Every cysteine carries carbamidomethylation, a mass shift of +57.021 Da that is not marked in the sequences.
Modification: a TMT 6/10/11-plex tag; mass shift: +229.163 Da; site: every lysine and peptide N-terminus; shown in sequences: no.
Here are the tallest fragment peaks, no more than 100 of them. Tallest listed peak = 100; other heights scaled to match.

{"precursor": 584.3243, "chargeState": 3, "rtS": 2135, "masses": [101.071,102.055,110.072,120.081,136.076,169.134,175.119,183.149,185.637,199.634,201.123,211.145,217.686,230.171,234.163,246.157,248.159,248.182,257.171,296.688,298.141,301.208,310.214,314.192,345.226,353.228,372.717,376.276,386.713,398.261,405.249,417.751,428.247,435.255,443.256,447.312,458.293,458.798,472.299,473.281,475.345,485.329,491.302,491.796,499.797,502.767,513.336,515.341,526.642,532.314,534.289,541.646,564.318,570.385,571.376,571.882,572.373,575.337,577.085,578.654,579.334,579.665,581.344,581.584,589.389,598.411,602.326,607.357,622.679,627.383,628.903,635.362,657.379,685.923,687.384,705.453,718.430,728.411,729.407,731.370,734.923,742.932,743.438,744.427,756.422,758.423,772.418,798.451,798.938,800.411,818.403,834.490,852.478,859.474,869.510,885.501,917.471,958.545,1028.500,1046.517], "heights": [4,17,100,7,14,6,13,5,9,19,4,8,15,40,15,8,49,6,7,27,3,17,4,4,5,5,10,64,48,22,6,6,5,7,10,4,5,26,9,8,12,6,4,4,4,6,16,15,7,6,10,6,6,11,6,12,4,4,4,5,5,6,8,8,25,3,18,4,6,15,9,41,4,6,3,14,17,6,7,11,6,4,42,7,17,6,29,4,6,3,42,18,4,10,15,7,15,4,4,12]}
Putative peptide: APPPLEVSEEQVAR
Confidence in the match: 99%
Modified residues: only the fixed ones; Elemental formula: C74[13C]4H128N19[15N]O25; Matched intensity: 22%; Backbone bonds with an ion: 11 of 13; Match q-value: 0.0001; Stretches of unproven order: P3-L5
Interpreted peaks:
  818.403 y7
  230.171 whole tag
  398.261 b2
  602.326 y5
  834.490 b6
  102.055 imm. E
  301.208 b1
  917.471 y8
  705.453 b5
  175.119 y1
  1046.517 y9
  731.370 y6
  473.281 y4
  246.157 y2
  578.654 prec-NH3^3+
  345.226 y3
  101.071 imm. Q
  1028.500 y9-H2O

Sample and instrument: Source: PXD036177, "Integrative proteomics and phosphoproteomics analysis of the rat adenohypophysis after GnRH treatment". The sample is from Rattus norvegicus. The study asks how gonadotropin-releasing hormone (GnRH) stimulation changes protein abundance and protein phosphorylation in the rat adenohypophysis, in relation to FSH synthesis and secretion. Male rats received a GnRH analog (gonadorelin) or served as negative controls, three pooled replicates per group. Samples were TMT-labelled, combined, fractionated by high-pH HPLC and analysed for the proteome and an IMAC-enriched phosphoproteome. Conditions of this sample: material: adenohypophysis; multiplexed conditions: negative control and GnRH (gonadorelin) treated. The enzyme used for digestion was trypsin. Acquired on Q Exactive HF with HCD.